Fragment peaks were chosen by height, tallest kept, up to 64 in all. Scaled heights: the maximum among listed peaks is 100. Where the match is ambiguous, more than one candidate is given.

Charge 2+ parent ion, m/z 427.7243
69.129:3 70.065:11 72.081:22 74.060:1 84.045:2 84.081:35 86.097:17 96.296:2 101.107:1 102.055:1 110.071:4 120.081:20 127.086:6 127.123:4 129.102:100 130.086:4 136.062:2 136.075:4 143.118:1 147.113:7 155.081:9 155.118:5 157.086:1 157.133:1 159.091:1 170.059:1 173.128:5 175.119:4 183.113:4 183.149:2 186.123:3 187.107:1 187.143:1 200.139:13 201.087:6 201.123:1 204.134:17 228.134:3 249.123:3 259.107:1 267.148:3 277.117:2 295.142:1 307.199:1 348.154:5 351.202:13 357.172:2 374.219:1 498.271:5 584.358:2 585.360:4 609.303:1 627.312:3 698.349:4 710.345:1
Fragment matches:
72.081	Imm-V
84.045	Imm-E-H2O
84.081	Imm-K-NH3
101.107	Imm-K
102.055	Imm-E
120.081	Imm-F
129.102	a1+
130.086	y1-NH3+
147.113	y1+
186.123	y2-H2O+
187.107	y2-NH3+
200.139	a2+
201.087	internal AE
204.134	y2+
228.134	b2+
249.123	internal EF-CO
259.107	internal EF-H2O
267.148	internal FF-CO
277.117	internal EF
295.142	internal FF
348.154	internal AEF
351.202	y3+
357.172	b3+
498.271	y4+
609.303	y5-H2O+
627.312	y5+
698.349	y6+
Proposed peptide: [+57.0215]-VAEFFGK (0.90)
Modifications: carbamidomethylation on the N-terminus
Elemental formula: C41H59N9O11
Calculated monoisotopic mass: 853.4334 Da
Intensity explained: 73%
Bond coverage: 6 of 6
Taxon: Escherichia coli
Precursor neutral mass: 853.434 Da
Stretches of unproven order: none

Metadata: The sample material stems from Escherichia coli. Cleaved with trypsin. Instrument: Q Exactive; fragmentation: HCD.